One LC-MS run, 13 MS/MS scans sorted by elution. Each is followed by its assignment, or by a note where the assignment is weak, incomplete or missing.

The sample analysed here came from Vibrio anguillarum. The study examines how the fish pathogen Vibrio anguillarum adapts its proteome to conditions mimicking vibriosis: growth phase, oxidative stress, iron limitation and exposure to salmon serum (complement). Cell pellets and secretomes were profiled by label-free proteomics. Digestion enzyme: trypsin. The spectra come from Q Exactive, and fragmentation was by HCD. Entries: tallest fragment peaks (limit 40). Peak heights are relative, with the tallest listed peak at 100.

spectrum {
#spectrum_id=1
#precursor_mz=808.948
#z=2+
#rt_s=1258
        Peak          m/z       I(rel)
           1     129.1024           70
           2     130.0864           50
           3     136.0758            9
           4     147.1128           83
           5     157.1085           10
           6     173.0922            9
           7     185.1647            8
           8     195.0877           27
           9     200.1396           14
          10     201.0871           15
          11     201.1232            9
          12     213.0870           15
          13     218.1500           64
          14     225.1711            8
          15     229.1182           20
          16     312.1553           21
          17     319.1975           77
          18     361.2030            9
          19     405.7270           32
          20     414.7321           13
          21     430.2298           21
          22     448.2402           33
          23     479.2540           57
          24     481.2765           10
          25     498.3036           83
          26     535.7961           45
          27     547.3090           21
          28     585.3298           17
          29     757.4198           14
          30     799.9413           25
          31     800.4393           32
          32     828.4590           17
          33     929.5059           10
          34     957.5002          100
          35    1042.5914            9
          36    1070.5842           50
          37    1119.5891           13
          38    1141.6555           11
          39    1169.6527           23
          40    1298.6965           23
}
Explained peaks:
y1 +K 147.1128
y10 1119.5891
b4 498.3036
b7 +AST 757.4198
y1-18 129.1024
y1-17 130.0864
b4-17 481.2765
parent-18^2 799.9413
parent-17^2 800.4393
Ranked matches:
* ELVRASTVSSFHRK (confidence 35%)

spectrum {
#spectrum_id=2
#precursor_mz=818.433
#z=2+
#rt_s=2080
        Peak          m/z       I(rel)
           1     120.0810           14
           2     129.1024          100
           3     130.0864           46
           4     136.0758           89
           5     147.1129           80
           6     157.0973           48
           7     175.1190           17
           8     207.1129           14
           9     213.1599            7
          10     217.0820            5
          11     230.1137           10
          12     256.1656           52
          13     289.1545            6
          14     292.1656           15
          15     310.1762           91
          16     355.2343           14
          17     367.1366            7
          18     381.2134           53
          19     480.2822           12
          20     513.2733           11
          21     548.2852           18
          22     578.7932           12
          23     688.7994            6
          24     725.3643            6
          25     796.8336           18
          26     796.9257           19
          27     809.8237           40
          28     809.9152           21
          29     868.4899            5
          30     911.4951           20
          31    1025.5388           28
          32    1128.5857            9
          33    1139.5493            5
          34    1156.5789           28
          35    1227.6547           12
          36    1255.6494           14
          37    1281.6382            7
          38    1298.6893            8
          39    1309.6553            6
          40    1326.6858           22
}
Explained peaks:
y1 +K 147.1129
y2 +Y 310.1762
y3 +A 381.2134
y4 +V 480.2822
y6 +NM 725.3643
y9^2 +RVD 548.2852
y11 +AD 1281.6382
b1 +[Carbamyl]-I 157.0973
b2 +V 256.1656
b3 +V 355.2343
b8 911.4951
b9 +N 1025.5388
b9^2 513.2733
b10 +M 1156.5789
b10^2 578.7932
b11 +V 1255.6494
b12 +A 1326.6858
y1-17 130.0864
y2-18 292.1656
b10-17 1139.5493
b12-17 1309.6553
a1 129.1024
a10 1128.5857
a11 1227.6547
a12 1298.6893
parent-17^2 809.9152
imm(Y) 136.0758
Ranked matches:
* [Carbamyl]-IVVADRVDNMVAYK (confidence 85%)
Elemental formula: C71H118N20O22S

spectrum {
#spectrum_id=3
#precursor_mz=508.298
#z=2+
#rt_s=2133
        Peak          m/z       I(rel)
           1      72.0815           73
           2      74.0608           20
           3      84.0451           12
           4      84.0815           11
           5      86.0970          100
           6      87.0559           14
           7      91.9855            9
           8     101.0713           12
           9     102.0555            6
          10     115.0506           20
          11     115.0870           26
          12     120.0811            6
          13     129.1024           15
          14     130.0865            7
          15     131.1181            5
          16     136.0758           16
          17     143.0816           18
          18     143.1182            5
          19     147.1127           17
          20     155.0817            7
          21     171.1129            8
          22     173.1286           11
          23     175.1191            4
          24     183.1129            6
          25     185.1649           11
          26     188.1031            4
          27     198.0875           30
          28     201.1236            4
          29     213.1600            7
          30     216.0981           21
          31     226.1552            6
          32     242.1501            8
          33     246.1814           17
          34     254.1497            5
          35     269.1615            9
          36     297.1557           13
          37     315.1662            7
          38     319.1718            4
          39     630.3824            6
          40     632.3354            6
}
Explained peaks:
y1 +K 147.1127
y2 +V 246.1814
y6 630.3824
b1 +[Carbamyl]-A 115.0506
b2 +T 216.0981
b3 +V 315.1662
y1-18 129.1024
y1-17 130.0865
b2-18 198.0875
b3-18 297.1557
a1 87.0559
a2 188.1031
int(VA-28) 143.1182
int(VA) 171.1129
int(TV-28) 173.1286
int(TV-18) 183.1129
int(LV-28) 185.1649
int(TV) 201.1236
int(LV) 213.1600
int(AGL) 242.1501
imm(V) 72.0815
imm(T) 74.0608
imm(K-17) 84.0815
imm(L/I) 86.0970
Ranked matches:
* [Carbamyl]-ATVAGLVDVK (confidence 85%)
Elemental formula: C44H78N12O15

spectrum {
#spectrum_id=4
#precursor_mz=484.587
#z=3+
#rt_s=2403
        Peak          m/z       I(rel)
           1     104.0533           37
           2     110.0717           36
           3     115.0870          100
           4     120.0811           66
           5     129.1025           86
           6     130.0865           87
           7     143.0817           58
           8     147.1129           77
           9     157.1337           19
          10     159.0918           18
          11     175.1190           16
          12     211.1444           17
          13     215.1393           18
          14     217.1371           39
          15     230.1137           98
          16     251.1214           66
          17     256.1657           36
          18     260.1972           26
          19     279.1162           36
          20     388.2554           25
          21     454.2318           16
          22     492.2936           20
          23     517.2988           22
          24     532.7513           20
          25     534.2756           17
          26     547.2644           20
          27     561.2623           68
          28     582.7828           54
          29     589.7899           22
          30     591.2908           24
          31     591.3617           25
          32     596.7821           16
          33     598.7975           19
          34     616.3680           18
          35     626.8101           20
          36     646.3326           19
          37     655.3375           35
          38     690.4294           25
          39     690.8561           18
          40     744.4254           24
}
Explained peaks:
y1 +K 147.1129
y2 +L 260.1972
y4 +GA 388.2554
y5 +E 517.2988
y6 +V 616.3680
y8 +GA 744.4254
y12^2 598.7975
y13^2 +L 655.3375
y14^2 +A 690.8561
b2 +AA 143.0817
b3 +L 256.1657
y1-18 129.1025
y1-17 130.0865
y12-18^2 589.7899
y13-18^2 646.3326
a2 115.0870
int(TL) 215.1393
Ranked matches:
* AALEATLGAVEGALK with a calcium ion in place of two protons (+37.947 Da); the site is not settled (confidence 90%)

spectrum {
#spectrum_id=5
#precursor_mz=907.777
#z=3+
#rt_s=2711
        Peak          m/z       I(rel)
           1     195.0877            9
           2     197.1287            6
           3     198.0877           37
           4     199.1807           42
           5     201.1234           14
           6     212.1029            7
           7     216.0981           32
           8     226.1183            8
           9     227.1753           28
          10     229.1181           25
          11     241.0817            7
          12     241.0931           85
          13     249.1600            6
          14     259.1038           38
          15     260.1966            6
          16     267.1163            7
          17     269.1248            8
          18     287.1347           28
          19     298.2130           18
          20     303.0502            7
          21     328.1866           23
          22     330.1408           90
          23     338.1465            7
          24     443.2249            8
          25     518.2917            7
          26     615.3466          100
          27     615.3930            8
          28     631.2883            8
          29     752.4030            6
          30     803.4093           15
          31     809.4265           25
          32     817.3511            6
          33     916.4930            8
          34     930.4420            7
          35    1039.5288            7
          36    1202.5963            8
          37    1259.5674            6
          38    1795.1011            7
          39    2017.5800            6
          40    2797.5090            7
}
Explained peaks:
y2 +IK 260.1966
y5 +NGS 518.2917
y6 +P 615.3466
y7 +H 752.4030
y8 +G 809.4265
y10 +MV 1039.5288
y11 +Y 1202.5963
b2 +[Carbamyl]-SQ 259.1038
b3 +A 330.1408
b4 +L 443.2249
b11 1259.5674
b2-18 241.0931
int(GH) 195.0877
int(SI) 201.1234
int(PN) 212.1029
int(ID) 229.1181
int(PNG) 269.1248
Ranked matches:
* [Carbamyl]-SQALC[Carbamidomethyl]DNKIDAFIYMVGHPNGSIK (confidence 40%)

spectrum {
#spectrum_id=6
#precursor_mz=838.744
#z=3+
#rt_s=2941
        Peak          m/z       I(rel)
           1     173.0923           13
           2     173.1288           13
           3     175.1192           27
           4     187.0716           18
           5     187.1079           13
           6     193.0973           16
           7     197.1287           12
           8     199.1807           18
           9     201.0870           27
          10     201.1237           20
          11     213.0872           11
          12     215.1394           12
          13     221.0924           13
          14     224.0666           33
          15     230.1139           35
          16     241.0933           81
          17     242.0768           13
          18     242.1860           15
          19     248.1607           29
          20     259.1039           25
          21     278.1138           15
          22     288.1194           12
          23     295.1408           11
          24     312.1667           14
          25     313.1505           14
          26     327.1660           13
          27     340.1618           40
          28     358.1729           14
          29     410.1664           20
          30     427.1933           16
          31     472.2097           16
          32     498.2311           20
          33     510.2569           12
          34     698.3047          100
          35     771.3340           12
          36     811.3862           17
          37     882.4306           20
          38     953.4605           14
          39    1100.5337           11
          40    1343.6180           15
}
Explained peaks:
y1 +R 175.1192
y3 +HC[Carbamidomethyl] 472.2097
y5 +PE 698.3047
y6 +I 811.3862
y7 +A 882.4306
y8 +A 953.4605
y9 +F 1100.5337
y11 +NE 1343.6180
b2 +[Carbamyl]-QS 259.1039
b3 +V 358.1729
b2-18 241.0933
b2-17 242.0768
b3-18 340.1618
b4-18 427.1933
b5-18 498.2311
int(AE-28) 173.0923
int(LS-28) 173.1288
int(SV) 187.1079
int(AE) 201.0870
int(LS) 201.1237
int(SAE) 288.1194
Ranked matches:
* [Carbamyl]-QSVSALSAEIAANEFAAIPEHC[Carbamidomethyl]R (confidence 40%)

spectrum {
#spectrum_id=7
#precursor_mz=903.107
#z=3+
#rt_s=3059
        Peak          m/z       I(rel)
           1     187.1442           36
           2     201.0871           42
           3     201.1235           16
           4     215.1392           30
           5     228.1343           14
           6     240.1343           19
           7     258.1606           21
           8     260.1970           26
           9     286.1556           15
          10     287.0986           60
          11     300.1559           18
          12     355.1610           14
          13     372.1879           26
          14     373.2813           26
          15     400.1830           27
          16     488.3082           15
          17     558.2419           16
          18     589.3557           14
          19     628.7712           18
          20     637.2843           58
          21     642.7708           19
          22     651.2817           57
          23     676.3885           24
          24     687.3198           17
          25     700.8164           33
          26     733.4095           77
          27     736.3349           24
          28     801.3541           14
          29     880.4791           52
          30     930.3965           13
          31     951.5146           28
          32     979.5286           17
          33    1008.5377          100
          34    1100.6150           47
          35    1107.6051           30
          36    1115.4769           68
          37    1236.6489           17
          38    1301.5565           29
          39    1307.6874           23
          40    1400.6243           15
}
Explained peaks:
y2 +LK 260.1970
y3 +L 373.2813
y3^2 187.1442
y4 +D 488.3082
y5 +T 589.3557
y6 +S 676.3885
y7 +G 733.4095
y8 +F 880.4791
y9 +A 951.5146
y10 +G 1008.5377
y11 +V 1107.6051
y12 +E 1236.6489
y13 +A 1307.6874
b3 +N[Deamidated]GN 287.0986
b4 +I 400.1830
b7 +YTH 801.3541
b8 +E 930.3965
b10 +GQ 1115.4769
b10^2 558.2419
b11 +W 1301.5565
b11^2 651.2817
b12 +V 1400.6243
b12^2 700.8164
b13^2 +A 736.3349
b11-17^2 642.7708
a4 372.1879
int(AE) 201.0871
int(NI) 228.1343
int(WV-28) 258.1606
int(WV) 286.1556
int(VAE) 300.1559
Ranked matches:
* N[Deamidated]GNIYTHEGQWVAEVGAFGSTDLLK (confidence 80%)
* NGN[Deamidated]IYTHEGQWVAEVGAFGSTDLLK (confidence 15%)
The peaks do not settle the modification site.

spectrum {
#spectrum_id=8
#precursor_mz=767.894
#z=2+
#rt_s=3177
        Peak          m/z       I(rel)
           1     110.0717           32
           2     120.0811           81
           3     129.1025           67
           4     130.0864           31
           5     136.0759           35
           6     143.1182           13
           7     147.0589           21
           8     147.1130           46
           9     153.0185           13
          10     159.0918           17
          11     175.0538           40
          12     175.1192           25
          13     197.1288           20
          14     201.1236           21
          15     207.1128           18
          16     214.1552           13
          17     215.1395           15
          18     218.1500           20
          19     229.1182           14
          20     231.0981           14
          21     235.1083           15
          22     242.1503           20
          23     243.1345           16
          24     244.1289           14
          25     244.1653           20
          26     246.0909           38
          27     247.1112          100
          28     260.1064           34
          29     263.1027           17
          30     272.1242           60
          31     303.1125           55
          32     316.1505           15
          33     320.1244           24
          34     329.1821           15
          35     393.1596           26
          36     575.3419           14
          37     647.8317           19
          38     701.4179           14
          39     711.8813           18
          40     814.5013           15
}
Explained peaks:
y1 +K 147.1130
y5 575.3419
b1 +[Carbamyl]-M 175.0538
b2 +Q 303.1125
y1-18 129.1025
y1-17 130.0864
a1 147.0589
Ranked matches:
* [Carbamyl]-MQLNSTEISDLIK (confidence 40%)

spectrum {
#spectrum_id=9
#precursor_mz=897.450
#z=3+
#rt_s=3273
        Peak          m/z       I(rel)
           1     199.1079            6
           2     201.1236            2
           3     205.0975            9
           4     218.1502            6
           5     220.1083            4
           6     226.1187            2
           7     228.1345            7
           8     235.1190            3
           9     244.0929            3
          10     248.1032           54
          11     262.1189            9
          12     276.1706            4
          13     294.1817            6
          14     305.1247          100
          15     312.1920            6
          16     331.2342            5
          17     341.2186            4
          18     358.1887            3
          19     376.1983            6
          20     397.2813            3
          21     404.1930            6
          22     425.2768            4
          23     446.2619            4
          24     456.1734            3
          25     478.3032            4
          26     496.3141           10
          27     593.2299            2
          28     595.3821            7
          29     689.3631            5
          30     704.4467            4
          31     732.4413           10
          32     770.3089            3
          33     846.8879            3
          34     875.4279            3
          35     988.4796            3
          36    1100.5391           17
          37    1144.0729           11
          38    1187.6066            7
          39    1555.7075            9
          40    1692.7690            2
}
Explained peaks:
y2 +AK 218.1502
y3 +I 331.2342
y4 +D 446.2619
y6 +GW 689.3631
y8 +GE 875.4279
y10 +PQ 1100.5391
y14 1555.7075
y15 +H 1692.7690
y15^2 846.8879
y18^2 +LAV 988.4796
y21^2 +PTL 1144.0729
b2 +[Carbamyl]-GF 248.1032
b3 +G 305.1247
b4 +V 404.1930
y2-17 201.1236
a2 220.1083
a4 376.1983
int(PT) 199.1079
int(FG) 205.0975
int(PQ) 226.1187
int(HP) 235.1190
int(EN) 244.0929
int(PTL-18) 294.1817
int(PTL) 312.1920
int(LLAV) 397.2813
int(PTLL) 425.2768
int(PEND) 456.1734
int(PTLLA) 496.3141
int(PTLLAV) 595.3821
Ranked matches:
* [Carbamyl]-GFGVPTLLAVHPENDPQGEGWDIAK (confidence 85%)
Elemental formula: C121H180N32O38

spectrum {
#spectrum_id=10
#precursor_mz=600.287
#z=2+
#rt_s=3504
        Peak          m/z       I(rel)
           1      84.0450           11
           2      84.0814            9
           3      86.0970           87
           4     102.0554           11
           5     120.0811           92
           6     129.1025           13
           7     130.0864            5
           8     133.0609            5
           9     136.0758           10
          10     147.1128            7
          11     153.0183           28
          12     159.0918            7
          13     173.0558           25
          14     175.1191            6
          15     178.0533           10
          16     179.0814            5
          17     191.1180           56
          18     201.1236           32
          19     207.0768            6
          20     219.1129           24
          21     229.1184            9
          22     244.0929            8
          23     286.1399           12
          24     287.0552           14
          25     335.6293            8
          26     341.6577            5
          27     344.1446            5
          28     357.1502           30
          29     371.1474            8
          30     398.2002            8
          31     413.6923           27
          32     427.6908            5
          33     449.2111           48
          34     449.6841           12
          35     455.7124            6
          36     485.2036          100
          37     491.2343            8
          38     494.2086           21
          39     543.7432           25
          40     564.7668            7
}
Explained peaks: none
Ranked matches: unidentified

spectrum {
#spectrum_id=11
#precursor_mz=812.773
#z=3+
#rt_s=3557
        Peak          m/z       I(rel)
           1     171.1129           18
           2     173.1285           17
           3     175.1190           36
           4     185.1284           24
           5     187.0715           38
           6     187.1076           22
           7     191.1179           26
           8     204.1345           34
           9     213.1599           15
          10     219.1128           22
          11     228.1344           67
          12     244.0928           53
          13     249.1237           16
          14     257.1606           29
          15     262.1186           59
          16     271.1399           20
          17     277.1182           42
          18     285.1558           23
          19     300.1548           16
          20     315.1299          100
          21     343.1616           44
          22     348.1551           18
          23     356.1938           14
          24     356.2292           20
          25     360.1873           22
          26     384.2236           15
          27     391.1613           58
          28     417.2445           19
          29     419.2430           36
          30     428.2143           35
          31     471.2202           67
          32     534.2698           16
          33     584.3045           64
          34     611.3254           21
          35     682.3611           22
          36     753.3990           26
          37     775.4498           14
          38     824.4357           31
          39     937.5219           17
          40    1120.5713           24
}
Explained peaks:
y2 +GK 204.1345
y4 +NV 417.2445
y6 +GH 611.3254
y7 +A 682.3611
y8 +A 753.3990
y9 +A 824.4357
y10 +I 937.5219
b2 +[Carbamyl]-IA 228.1344
b3 +D 343.1616
b4 +Q 471.2202
b5 +L 584.3045
y2-17 187.1076
int(NVG) 271.1399
int(GGGI) 285.1558
int(ADQ) 315.1299
int(GIAN) 356.1938
int(ADQL) 428.2143
Ranked matches:
* [Carbamyl]-IADQLVVGGGIANTFIAAAGHNVGK (confidence 40%)

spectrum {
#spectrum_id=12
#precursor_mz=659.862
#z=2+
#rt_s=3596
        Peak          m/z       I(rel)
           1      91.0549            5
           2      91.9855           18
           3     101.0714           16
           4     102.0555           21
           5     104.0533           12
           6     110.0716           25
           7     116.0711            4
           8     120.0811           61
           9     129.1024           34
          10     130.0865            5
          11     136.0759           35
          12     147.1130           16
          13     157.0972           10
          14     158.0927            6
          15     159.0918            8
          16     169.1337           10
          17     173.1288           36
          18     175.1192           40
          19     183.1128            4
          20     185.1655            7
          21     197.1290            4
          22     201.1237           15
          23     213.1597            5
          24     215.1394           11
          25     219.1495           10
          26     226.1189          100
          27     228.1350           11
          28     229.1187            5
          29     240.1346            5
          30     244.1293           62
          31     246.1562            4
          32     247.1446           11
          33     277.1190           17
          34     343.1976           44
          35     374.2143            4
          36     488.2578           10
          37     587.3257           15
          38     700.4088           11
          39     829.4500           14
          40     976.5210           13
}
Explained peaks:
y1 +R 175.1192
y2 +A 246.1562
y3 +Q 374.2143
y4 +N 488.2578
y5 +V 587.3257
y6 +I 700.4088
y7 +E 829.4500
y8 +F 976.5210
b2 +[Carbamyl]-SI 244.1293
b3 +V 343.1976
y1-17 158.0927
b2-18 226.1189
int(IV-28) 185.1655
int(IV) 213.1597
int(VF-28) 219.1495
int(VF) 247.1446
int(FE) 277.1190
imm(Q) 101.0714
imm(E) 102.0555
imm(F) 120.0811
Ranked matches:
* [Carbamyl]-SIVFEIVNQAR (confidence 90%)
Elemental formula: C58H95N17O18

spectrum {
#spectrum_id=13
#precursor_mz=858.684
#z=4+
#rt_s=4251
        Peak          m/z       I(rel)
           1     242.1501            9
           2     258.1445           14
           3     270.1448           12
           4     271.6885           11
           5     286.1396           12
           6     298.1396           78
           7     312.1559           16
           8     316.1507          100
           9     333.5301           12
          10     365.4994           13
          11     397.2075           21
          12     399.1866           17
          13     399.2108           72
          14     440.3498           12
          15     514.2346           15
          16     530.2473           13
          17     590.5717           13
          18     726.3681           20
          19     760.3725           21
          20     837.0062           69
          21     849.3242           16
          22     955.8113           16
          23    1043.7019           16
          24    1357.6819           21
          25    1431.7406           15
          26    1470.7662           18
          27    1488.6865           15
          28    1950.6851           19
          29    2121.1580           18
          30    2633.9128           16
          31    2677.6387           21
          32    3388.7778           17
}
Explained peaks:
y3 +SHR 399.2108
y4 +D 514.2346
y6 +FV 760.3725
y12 1357.6819
y13 +I 1470.7662
b3 +DVT 316.1507
b5 +VD 530.2473
b3-18 298.1396
b4-18 397.2075
b7-18 726.3681
int(LQ) 242.1501
int(SVA) 258.1445
int(VDA) 286.1396
Ranked matches:
* DVTVDTIDVTSVGGSQESVAIVDAALQFVDSHR via the M+1 peak (confidence 60%)